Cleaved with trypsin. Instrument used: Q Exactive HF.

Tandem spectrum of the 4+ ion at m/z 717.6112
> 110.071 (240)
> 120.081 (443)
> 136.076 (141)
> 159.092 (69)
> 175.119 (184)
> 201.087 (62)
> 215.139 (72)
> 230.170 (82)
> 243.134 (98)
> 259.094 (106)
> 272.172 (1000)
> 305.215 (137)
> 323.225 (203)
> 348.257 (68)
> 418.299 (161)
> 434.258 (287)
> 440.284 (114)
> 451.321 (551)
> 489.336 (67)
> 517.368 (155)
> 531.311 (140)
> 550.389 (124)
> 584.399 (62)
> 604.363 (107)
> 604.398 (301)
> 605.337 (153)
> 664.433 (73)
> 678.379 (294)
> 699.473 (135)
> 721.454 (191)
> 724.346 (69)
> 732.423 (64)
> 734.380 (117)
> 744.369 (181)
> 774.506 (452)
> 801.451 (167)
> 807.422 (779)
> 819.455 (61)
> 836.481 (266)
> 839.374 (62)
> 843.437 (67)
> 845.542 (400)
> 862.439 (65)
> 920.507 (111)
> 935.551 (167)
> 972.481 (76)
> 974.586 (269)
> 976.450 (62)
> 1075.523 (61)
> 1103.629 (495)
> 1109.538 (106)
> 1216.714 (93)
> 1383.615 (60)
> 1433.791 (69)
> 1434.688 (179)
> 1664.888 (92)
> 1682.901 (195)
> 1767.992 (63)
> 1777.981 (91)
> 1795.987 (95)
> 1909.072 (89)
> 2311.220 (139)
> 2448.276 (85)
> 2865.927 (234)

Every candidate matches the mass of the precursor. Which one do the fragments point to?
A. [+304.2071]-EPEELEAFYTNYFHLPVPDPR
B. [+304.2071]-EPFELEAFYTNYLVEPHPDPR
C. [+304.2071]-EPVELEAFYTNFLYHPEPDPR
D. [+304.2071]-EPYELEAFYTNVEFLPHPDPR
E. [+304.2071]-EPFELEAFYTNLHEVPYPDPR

E, sequence [+304.2071]-EPFELEAFYTNLHEVPYPDPR. Matched fragment ions of the b and y series: 4 for A, 7 for B, 4 for C, 4 for D and 11 for E.

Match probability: 99%
Ions assigned:
- y1, 175.119
- y2, 272.172
- y6, 744.369
- y7, 843.437
- y8, 972.481
- y9, 1109.538
- b1, 434.258
- b2, 531.311
- b3, 678.379
- b4, 807.422
- b5, 920.507
- H immonium, 110.071
- F immonium, 120.081
- Y immonium, 136.076
- whole tag, 305.215